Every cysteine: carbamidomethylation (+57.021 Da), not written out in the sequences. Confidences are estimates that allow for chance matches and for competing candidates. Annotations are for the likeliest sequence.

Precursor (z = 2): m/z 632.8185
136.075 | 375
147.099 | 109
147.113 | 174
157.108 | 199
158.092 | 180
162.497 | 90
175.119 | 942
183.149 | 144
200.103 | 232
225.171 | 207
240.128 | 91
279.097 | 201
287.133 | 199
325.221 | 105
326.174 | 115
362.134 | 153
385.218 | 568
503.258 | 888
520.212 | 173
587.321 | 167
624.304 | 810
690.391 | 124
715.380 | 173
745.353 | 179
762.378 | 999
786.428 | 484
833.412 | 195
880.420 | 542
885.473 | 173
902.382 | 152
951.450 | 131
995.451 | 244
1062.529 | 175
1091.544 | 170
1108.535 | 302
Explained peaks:
* 175.12 = y1
* 503.26 = y4
* 880.42 = y7
* 995.45 = y8
* 1108.54 = y9
* 385.22 = b3
* 762.38 = b6
* 833.41 = b7
* 157.11 = y1-H2O
* 158.09 = y1-NH3
* 287.13 = y2-NH3
* 745.35 = b6-NH3
* 624.30 = parent-NH3 2+
* 200.10 = internal AQ
* 279.10 = internal YD
* 136.08 = imm. Y
Leading candidate: RLDVYDAQER [very high]
Calculated mass: 1263.6208 Da
Mass error: +1.3 ppm
Cleavages seen: 6 of 9
Protein: 2-ketoacid reductase (ycdW, Q1LS72)
Protein positions: 114-123

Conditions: The specimen is from Cupriavidus metallidurans CH34. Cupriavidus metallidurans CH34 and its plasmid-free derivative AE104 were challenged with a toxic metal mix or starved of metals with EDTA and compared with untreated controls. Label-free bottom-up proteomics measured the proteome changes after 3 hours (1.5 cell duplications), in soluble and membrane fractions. Enzymatic digestion was performed using trypsin. These are HCD spectra acquired on Orbitrap Exploris 480.